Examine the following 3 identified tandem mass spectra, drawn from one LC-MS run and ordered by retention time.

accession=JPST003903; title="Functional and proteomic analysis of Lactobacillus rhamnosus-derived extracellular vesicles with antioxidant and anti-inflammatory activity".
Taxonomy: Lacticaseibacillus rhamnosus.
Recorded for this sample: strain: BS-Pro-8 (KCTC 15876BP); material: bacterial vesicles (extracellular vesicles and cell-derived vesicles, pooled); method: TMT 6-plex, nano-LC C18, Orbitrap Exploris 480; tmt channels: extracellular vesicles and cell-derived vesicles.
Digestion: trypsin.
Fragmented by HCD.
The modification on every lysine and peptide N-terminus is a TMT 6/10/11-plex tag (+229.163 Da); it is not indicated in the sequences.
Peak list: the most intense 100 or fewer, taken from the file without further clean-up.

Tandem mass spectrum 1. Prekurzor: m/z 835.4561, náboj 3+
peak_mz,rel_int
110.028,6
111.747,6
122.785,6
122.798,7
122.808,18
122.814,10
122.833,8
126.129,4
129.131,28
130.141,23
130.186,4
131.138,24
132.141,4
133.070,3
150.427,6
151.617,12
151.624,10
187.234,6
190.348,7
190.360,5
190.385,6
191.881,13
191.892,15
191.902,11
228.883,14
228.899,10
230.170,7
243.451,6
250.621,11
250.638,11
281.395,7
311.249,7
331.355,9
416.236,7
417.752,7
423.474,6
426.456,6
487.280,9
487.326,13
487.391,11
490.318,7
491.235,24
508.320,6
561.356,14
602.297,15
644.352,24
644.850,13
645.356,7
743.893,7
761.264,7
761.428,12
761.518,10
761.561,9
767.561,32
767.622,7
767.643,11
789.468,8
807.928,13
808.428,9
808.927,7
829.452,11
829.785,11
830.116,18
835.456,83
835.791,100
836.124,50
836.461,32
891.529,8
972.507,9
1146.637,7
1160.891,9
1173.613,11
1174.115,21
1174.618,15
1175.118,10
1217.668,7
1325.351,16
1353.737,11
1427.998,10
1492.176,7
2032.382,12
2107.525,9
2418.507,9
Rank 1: ADADKAAADAQQTIDANK 99%
Elemental formula: C97[13C]12H181N26[15N]3O37; Calculated mass: 2503.3487 Da; Share of listed intensity explained: 50%; Measured neutral mass: 2503.346 Da
Fragment annotation:
126.129: tag reporter
129.131: tag reporter
130.141: tag reporter
131.138: tag reporter
132.141: tag reporter M+1
230.170: cleaved tag
416.236: b2
490.318: y2
561.356: y3
602.297: b4
644.352: b9²⁺
644.850: b9²⁺ M+1
645.356: b9²⁺ M+2
743.893: b11²⁺
789.468: y5
807.928: b12²⁺
808.428: b12²⁺ M+1
808.927: b12²⁺ M+2
829.452: precursor-H2O³⁺
829.785: precursor-H2O³⁺ M+1
830.116: precursor-H2O³⁺ M+2
835.456: precursor³⁺
835.791: precursor³⁺ M+1
836.124: precursor³⁺ M+2
836.461: precursor³⁺ M+3
972.507: b15²⁺
1146.637: y8
1217.668: y9

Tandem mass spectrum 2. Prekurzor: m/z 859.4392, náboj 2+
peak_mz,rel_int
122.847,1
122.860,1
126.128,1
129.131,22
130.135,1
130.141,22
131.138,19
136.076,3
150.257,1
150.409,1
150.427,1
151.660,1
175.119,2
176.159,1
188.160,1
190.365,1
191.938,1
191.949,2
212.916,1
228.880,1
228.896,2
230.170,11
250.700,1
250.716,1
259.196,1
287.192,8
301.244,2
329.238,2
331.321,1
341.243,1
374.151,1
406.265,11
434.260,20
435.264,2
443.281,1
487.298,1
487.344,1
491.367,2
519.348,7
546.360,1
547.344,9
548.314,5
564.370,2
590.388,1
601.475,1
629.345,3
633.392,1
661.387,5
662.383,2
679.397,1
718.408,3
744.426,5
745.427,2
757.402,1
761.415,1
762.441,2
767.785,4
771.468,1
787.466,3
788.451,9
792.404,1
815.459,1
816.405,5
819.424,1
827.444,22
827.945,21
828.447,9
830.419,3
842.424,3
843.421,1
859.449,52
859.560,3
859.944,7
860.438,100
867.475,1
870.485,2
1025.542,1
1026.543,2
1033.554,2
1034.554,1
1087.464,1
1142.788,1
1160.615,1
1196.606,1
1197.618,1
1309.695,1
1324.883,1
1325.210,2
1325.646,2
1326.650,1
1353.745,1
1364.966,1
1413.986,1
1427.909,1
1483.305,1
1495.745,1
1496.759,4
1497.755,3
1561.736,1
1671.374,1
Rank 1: VNADQLYYLM(ox)SR 90%
Elemental formula: C73[13C]4H121N18[15N]O23S; Calculated mass: 1716.8708 Da; Share of listed intensity explained: 32%; Measured neutral mass: 1716.864 Da
Fragment annotation:
126.128: tag reporter
129.131: tag reporter
130.135: tag reporter
130.141: tag reporter
131.138: tag reporter
136.076: immonium Y
175.119: y1
230.170: cleaved tag
301.244: a1
329.238: b1
443.281: b2
629.345: b4
757.402: b5
827.444: precursor-CH4SO²⁺
827.945: precursor-CH4SO²⁺ M+1
828.447: precursor-CH4SO²⁺ M+2
870.485: b6
1025.542: y8-CH4SO
1033.554: b7
1034.554: b7 M+1
1196.606: b8
1197.618: b8 M+1
1309.695: b9
1325.646: y11-CH4SO
1326.650: y11-CH4SO M+1

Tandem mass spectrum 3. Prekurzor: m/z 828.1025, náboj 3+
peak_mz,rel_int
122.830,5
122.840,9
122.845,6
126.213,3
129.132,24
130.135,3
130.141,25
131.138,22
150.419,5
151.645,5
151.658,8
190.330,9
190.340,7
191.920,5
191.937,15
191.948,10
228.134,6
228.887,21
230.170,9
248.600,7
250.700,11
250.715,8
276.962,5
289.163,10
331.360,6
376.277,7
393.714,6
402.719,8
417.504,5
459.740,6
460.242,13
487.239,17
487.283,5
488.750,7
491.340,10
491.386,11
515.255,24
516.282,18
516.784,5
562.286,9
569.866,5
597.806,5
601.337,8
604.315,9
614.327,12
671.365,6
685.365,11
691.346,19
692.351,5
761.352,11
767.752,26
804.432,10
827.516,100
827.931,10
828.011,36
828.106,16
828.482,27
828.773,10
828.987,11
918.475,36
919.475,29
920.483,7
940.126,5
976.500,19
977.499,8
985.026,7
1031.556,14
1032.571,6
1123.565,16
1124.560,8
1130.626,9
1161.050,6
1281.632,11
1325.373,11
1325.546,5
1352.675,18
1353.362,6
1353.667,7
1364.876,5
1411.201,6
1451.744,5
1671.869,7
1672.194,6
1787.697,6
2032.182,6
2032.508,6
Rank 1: GTTDSLNLVASAFGPHAVPEGGR 99%
Elemental formula: C105[13C]4H173N30[15N]O35; Calculated mass: 2481.2815 Da; Share of listed intensity explained: 42%; Measured neutral mass: 2481.286 Da
Fragment annotation:
129.132: tag reporter
130.135: tag reporter
130.141: tag reporter
131.138: tag reporter
228.134: internal LN
230.170: cleaved tag
289.163: y3
460.242: y9²⁺
488.750: y10²⁺
515.255: y5
562.286: y11²⁺
597.806: y12²⁺
604.315: b4
614.327: y6
685.365: y7
691.346: b5
692.351: b5 M+1
804.432: b6
828.106: precursor³⁺
918.475: b7
919.475: b7 M+1
920.483: b7 M+2
976.500: y10
977.499: y10 M+1
1031.556: b8
1123.565: y11
1124.560: y11 M+1
1130.626: b9
1281.632: y13
1352.675: y14
1353.667: y14 M+1
1451.744: y15